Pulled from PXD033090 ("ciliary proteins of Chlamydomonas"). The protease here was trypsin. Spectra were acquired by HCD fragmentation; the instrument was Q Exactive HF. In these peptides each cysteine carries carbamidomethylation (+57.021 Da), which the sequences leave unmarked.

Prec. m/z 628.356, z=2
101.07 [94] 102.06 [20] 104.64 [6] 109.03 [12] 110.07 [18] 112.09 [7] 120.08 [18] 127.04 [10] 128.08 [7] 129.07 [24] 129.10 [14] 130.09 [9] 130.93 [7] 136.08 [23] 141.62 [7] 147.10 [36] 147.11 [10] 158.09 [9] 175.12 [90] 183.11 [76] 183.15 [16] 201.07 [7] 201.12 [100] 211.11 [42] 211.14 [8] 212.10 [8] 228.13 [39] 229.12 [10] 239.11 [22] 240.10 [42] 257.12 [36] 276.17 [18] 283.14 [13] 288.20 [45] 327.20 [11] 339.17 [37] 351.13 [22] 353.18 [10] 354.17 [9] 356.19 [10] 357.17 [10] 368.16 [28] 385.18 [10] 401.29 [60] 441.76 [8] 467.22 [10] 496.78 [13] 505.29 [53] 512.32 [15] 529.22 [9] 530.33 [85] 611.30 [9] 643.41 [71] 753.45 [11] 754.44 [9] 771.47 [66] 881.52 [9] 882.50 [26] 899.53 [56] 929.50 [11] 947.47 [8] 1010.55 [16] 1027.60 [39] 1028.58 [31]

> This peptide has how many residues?
The peptide is 10 residues long.

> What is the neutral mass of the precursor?
The expression (m/z − 1.00728) × 2 evaluates to 1254.697 Da.

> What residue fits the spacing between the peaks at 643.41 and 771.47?
Subtraction gives 128.06, which matches the residue mass of glutamine (Q) (128.06).

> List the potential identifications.
EVQQQIELLR (prob. 99%)

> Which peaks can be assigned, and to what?
175.12 -> y1 | 288.20 -> y2 | 401.29 -> y3 | 530.33 -> y4 | 643.41 -> y5 | 771.47 -> y6 | 899.53 -> y7 | 1027.60 -> y8 | 229.12 -> b2 | 357.17 -> b3 | 158.09 -> y1-NH3 | 512.32 -> y4-H2O | 753.45 -> y6-H2O | 754.44 -> y6-NH3 | 881.52 -> y7-H2O | 882.50 -> y7-NH3 | 441.76 -> y7-NH3^2+ | 1010.55 -> y8-NH3 | 505.29 -> y8-H2O^2+ | 211.11 -> b2-H2O | 339.17 -> b3-H2O | 467.22 -> b4-H2O | 102.06 -> a1 | 201.12 -> a2 | 228.13 -> int VQ | 257.12 -> int QQ | 356.19 -> int VQQ | 385.18 -> int QQQ | 101.07 -> imm. Q | 112.09 -> imm. R-NH3